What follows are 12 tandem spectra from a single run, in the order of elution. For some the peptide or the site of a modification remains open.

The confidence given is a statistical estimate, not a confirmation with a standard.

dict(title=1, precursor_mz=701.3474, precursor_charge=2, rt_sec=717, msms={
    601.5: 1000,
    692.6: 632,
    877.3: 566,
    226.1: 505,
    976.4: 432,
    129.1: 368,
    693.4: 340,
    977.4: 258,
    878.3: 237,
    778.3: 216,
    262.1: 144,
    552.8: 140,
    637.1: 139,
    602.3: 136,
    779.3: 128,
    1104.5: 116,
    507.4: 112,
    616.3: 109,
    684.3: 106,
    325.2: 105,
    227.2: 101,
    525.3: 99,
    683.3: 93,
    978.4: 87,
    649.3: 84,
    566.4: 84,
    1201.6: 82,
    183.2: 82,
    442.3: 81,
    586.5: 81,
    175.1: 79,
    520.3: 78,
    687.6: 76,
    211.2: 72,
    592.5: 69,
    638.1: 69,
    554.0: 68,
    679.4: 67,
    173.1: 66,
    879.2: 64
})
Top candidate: EAPKVVEEQ[Deamidated]ESR, 95%
Fragment assignments:
y10++ 601.5
precursor-H2O++ 692.6
y7 877.3
y8 976.4
y8 iso1 977.4
y7 iso1 878.3
y6 778.3
y2 262.1
y9++ 552.8
y11++ 637.1
y6 iso1 779.3
y9 1104.5
b5-H2O 507.4
b5 525.3
y5 649.3
y10 1201.6
b2-H2O 183.2
y1 175.1
y4 520.3
y10-H2O++ 592.5
a2 173.1

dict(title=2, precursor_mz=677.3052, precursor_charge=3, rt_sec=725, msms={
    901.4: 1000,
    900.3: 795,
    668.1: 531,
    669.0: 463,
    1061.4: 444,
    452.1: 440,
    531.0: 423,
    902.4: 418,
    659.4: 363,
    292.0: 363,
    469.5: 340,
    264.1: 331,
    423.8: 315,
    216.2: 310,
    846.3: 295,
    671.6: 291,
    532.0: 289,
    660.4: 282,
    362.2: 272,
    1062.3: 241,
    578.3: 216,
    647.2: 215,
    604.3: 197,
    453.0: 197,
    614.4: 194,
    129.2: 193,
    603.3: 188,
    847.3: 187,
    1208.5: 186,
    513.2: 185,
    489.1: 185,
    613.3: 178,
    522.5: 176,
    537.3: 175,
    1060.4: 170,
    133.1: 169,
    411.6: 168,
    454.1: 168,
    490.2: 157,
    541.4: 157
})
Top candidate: HRQDWVDSGCPEESKEK, 80%
Fragment assignments:
b7++ 469.5
y7++ 423.8
y7 846.3
precursor-H2O+++ 671.6
b5++ 362.2
y1-H2O 129.2
y5-NH3 603.3
y7 iso1 847.3
y11 1208.5
b8++ 513.2
b4 537.3
b6++ 411.6
b9++ 541.4

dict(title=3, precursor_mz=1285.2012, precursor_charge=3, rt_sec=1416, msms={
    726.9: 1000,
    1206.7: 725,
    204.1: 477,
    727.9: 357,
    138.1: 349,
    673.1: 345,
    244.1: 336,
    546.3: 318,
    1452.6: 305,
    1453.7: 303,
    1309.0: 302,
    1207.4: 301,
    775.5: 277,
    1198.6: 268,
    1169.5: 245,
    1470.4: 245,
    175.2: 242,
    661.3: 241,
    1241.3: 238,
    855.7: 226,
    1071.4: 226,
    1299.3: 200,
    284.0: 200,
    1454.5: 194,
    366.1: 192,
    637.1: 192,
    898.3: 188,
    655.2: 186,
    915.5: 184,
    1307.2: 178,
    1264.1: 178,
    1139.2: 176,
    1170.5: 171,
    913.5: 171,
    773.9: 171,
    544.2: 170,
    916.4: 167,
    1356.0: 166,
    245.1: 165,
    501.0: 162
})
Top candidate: DQGNQ[Deamidated]EQDPNISN[Deamidated]GEEEEEKEPGEVGTHNDNQER, 30%; alternatively DQ[Deamidated]GNQEQDPNISN[Deamidated]GEEEEEKEPGEVGTHNDNQER, 20%; alternatively DQGN[Deamidated]QEQDPNISN[Deamidated]GEEEEEKEPGEVGTHNDNQER, 10%; alternatively DQGNQ[Deamidated]EQDPNISNGEEEEEKEPGEVGTHN[Deamidated]DNQER, 10%
Fragment assignments, assuming the first:
y13++ 726.9
y21++ 1206.7
b6 673.1
b2 244.1
y4 546.3
y13 1452.6
y13 iso1 1453.7
y6 775.5
y10 1169.5
y1 175.2
y5 661.3
y15++ 855.7
b3-NH3 284.0
b8-H2O 898.3
b6-H2O 655.2
y22++ 1264.1
y10 iso1 1170.5
b5 544.2

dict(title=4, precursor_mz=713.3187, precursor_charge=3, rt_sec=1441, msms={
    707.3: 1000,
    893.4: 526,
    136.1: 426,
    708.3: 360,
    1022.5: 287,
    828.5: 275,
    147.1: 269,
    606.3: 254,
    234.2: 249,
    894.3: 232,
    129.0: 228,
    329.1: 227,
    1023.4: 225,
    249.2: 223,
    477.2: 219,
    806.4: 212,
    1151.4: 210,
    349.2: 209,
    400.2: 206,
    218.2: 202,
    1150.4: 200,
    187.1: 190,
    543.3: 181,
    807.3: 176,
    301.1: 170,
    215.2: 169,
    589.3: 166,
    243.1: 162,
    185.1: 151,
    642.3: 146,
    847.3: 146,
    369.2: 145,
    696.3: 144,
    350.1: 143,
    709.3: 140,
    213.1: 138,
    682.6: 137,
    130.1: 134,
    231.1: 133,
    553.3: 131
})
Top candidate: VDNALQ[Deamidated]SGNSQ[Deamidated]ESVTEQDSK, 40%; alternatively VDNALQ[Deamidated]SGN[Deamidated]SQESVTEQDSK, 30%; alternatively VDNALQ[Deamidated]SGNSQESVTEQDSK via the M+1 peak, 15%; alternatively VDNALQSGN[Deamidated]SQ[Deamidated]ESVTEQDSK, 10%
Fragment assignments, assuming the first:
y6 707.3
y8 893.4
y6 iso1 708.3
y9 1022.5
y1 147.1
y5 606.3
y2 234.2
y8 iso1 894.3
y1-H2O 129.0
b3 329.1
y9 iso1 1023.4
y4 477.2
y7 806.4
y10 1151.4
y3 349.2
b4 400.2
a2 187.1
a3 301.1
b6 642.3
y13-H2O++ 696.3

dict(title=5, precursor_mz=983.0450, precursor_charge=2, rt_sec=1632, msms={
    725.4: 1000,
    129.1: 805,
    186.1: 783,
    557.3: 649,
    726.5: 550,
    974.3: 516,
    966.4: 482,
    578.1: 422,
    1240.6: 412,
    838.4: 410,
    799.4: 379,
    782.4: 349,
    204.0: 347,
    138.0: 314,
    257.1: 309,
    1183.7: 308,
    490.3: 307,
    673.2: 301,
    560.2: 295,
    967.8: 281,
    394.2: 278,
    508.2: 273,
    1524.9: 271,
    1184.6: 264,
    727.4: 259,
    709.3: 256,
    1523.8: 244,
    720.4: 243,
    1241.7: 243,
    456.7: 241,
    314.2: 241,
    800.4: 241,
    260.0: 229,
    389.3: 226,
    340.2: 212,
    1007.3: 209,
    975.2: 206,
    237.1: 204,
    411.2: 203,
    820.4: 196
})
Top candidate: ANAGKPKDPTFIPAPIQ[Deamidated]AK, 80%
Fragment assignments:
y7 725.4
y1-H2O 129.1
b2 186.1
y5 557.3
y7 iso1 726.5
precursor-H2O++ 974.3
b12 1240.6
y8 838.4
b8 782.4
b3 257.1
y11 1183.7
y14 iso1 1524.9
y11 iso1 1184.6
y14 1523.8
b12 iso1 1241.7
b4 314.2
y8-H2O 820.4

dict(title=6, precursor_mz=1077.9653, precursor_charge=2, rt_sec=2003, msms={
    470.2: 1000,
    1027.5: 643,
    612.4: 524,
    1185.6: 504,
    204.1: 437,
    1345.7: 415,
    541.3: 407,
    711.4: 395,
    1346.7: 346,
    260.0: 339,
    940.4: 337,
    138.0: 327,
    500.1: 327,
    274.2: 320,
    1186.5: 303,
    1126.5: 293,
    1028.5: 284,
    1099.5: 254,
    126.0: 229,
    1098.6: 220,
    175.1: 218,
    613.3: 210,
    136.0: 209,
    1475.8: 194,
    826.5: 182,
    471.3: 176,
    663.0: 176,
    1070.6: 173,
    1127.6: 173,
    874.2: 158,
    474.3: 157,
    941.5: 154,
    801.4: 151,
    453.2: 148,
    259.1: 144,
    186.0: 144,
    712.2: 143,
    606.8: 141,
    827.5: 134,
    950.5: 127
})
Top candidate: EQ[Deamidated]SGDYEC[Carbamidomethyl]SASNDVAAPVVR, 90%
Fragment assignments:
y4 470.2
y10 1027.5
y6 612.4
y12 1185.6
y13 1345.7
y5 541.3
y7 711.4
y13 iso1 1346.7
y9 940.4
b5-H2O 500.1
y2 274.2
y12 iso1 1186.5
y10 iso1 1028.5
y11 1098.6
y1 175.1
y6 iso1 613.3
imm Y 136.0
y8 826.5
y4 iso1 471.3
y9 iso1 941.5
y4-NH3 453.2
b2 259.1

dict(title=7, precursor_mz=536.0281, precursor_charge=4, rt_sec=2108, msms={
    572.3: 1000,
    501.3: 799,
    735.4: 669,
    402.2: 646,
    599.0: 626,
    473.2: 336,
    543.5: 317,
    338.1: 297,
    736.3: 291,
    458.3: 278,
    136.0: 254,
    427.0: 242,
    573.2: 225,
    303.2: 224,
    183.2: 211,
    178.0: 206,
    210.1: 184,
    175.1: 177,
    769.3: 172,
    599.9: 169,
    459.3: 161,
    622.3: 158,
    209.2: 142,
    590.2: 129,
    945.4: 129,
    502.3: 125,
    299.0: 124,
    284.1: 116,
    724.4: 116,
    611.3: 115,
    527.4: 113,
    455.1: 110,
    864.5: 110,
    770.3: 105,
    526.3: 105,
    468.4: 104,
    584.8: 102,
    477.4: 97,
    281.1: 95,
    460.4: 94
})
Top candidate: RGHLFLQTDQPIYNPGQ[Deamidated]R, 85%
Fragment assignments:
y5 572.3
y6 735.4
b10++ 599.0
y8++ 473.2
y6 iso1 736.3
y4 458.3
imm Y 136.0
b7++ 427.0
y5 iso1 573.2
y1 175.1
y8 945.4
b6 724.4
b5 611.3
b8++ 477.4

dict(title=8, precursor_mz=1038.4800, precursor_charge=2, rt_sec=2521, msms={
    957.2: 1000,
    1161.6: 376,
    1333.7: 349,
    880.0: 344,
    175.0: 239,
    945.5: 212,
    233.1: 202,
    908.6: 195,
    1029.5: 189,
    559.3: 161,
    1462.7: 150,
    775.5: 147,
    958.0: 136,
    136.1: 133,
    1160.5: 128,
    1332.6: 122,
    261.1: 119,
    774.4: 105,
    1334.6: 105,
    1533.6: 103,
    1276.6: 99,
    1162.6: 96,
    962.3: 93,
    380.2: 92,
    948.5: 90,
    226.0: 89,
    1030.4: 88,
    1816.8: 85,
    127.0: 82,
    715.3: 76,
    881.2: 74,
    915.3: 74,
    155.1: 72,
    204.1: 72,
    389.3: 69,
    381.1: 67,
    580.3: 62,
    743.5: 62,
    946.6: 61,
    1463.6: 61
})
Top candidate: YPGPQAEGDSEGLSQ[Deamidated]GLVDR, 95%
Fragment assignments:
y19++ 957.2
y11 1161.6
y13 1333.7
y17++ 880.0
y1 175.0
y9 945.5
a2 233.1
y18++ 908.6
precursor-H2O++ 1029.5
y5 559.3
y14 1462.7
y7 775.5
a12 1160.5
b2 261.1
y13 iso1 1334.6
y15 1533.6
y12 1276.6
y11 iso1 1162.6
a7 715.3
b9 915.3
y3 389.3
b7 743.5
y9 iso1 946.6
y14 iso1 1463.6

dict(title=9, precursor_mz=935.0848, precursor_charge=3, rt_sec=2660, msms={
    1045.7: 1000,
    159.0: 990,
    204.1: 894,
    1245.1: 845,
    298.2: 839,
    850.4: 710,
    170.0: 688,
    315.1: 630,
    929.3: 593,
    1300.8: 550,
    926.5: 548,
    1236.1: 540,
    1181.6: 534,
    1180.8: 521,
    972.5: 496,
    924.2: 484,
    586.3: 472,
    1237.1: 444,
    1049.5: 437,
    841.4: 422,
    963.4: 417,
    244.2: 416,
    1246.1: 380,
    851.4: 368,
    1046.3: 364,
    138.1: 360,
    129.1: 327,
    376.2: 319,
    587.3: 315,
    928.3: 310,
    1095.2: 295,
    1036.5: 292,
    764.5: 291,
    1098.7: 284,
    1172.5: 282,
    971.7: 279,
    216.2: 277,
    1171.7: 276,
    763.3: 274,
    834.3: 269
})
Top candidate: WQQGN[Deamidated]VFSC[Carbamidomethyl]SVMHEALHN[Deamidated]HYTQK, 30%; alternatively WQQ[Deamidated]GNVFSC[Carbamidomethyl]SVMHEALHN[Deamidated]HYTQK, 25%; alternatively WQQGNVFSC[Carbamidomethyl]SVMHEALHN[Deamidated]HYTQ[Deamidated]K, 5%
Fragment assignments, assuming the first:
y17++ 1045.7
imm W 159.0
y21++ 1245.1
b2 315.1
precursor-H2O+++ 929.3
y20++ 1180.8
y2++ 138.1
y1-H2O 129.1
y3 376.2
y7 or y15++ 928.3
y18++ 1095.2
y17-H2O++ 1036.5
y16++ 971.7

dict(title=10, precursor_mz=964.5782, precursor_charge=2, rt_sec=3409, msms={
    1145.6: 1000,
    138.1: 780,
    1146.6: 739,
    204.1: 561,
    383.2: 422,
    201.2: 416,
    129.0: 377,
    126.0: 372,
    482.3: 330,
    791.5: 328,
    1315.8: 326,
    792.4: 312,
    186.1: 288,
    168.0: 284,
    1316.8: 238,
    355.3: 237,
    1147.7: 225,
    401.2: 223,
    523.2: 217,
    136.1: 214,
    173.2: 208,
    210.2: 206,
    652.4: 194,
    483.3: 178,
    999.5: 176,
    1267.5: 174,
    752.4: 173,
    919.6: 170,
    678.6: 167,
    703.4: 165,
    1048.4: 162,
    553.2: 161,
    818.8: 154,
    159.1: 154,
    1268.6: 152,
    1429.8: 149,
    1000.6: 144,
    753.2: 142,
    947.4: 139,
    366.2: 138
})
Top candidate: SLVTVLGIPQ[Deamidated]KPIITGYK, 85%
Fragment assignments:
y10 1145.6
y10 iso1 1146.6
b4-H2O 383.2
b2 201.2
y1-H2O 129.0
b5-H2O 482.3
y7 791.5
y12 1315.8
y12 iso1 1316.8
b4 401.2
imm Y 136.1
a2 173.2
b7-H2O 652.4
y8 919.6

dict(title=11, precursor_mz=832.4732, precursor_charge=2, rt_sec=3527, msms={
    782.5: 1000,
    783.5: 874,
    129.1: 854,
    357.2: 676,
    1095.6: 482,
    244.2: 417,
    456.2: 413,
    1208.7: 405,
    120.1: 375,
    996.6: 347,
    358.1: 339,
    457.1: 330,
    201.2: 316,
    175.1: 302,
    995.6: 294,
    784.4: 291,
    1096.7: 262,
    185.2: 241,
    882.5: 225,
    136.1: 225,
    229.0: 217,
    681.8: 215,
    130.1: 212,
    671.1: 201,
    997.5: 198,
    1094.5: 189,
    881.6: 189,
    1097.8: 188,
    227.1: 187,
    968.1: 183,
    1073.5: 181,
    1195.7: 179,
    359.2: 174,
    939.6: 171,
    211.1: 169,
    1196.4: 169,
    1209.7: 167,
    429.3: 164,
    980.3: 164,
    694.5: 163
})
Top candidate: DIQVIVNVPPTIQ[Deamidated]AR, 55%; alternatively DIQVIVN[Deamidated]VPPTIQAR, 40%
Fragment assignments, assuming the first:
b7 782.5
y7 783.5
b3 357.2
y10 1095.6
b4 456.2
y11 1208.7
y9 996.6
a2 201.2
y1 175.1
y7 iso1 784.4
y10 iso1 1096.7
y8 882.5
b2 229.0
y9 iso1 997.5
b8 881.6
b2-H2O 211.1
y11 iso1 1209.7

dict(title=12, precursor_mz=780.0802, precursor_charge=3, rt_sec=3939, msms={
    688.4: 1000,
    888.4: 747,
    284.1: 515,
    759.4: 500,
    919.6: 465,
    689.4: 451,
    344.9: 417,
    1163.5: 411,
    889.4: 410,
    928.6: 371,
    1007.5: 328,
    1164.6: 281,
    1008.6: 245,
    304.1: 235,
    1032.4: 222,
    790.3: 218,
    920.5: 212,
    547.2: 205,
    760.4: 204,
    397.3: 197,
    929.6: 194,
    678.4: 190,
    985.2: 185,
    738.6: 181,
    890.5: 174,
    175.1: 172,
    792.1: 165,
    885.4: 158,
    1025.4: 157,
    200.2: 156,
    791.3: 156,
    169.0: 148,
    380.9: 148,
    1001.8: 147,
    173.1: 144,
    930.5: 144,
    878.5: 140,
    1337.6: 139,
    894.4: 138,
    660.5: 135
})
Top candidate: ITYYHLSFPTNIQ[Deamidated]APAVVFR, 95%
Fragment assignments:
y6 688.4
y8 888.4
y7 759.4
y6 iso1 689.4
y6++ 344.9
y8 iso1 889.4
b8-H2O 1007.5
b8-H2O iso1 1008.6
y2-H2O 304.1
b13++ 790.3
y7 iso1 760.4
b5 678.4
y1 175.1
b8 1025.4
b7 878.5
b11 1337.6
b11-H2O++ 660.5

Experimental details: The biological material was derived from Homo sapiens. The study asks whether pregnancy-related proteins in cerebrospinal fluid are associated with preeclampsia. CSF collected at spinal anesthesia from preeclamptic women, normotensive pregnant women and non-pregnant women was compared by label-free proteomics. Experimental condition: material: cerebrospinal fluid; clinical group: non-pregnant. Digest: trypsin. Acquired on Orbitrap Fusion Lumos with HCD. Expect fragment mass errors of up to 0.5 m/z.